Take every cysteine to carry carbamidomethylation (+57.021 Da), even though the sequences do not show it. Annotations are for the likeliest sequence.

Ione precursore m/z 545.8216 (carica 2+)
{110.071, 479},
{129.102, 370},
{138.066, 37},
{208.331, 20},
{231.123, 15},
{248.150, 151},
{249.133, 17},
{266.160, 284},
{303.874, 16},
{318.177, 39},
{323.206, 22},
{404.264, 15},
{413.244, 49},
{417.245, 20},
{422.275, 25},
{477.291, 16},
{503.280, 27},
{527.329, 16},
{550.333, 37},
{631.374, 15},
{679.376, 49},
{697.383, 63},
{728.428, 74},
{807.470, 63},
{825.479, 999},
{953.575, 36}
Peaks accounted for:
* 503.28 = y4
* 631.37 = y5
* 728.43 = y6
* 825.48 = y7
* 413.24 = y7²⁺
* 953.58 = y8
* 477.29 = y8²⁺
* 266.16 = b2
* 129.10 = y1-H2O
* 807.47 = y7-H2O
* 248.15 = b2-H2O
* 249.13 = b2-NH3
* 323.21 = internal KPP
* 422.28 = internal PPKV
* 550.33 = internal PPKVQ
* 679.38 = internal PPKVQE
* 110.07 = immonium H
Plausible peptides:
1. HKPPKVQEK 0.99
Mods: none | Monoisotopic mass: 1089.6295 Da | Error: -0.8 ppm | Explained intensity: 92% | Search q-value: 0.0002

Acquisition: The material is from Homo sapiens. Sample details: material: right atrium biopsy; clinical group: mitral valve regurgitation; fraction: 12. Protease used: trypsin. Fragment spectra were generated by HCD and measured on Q Exactive.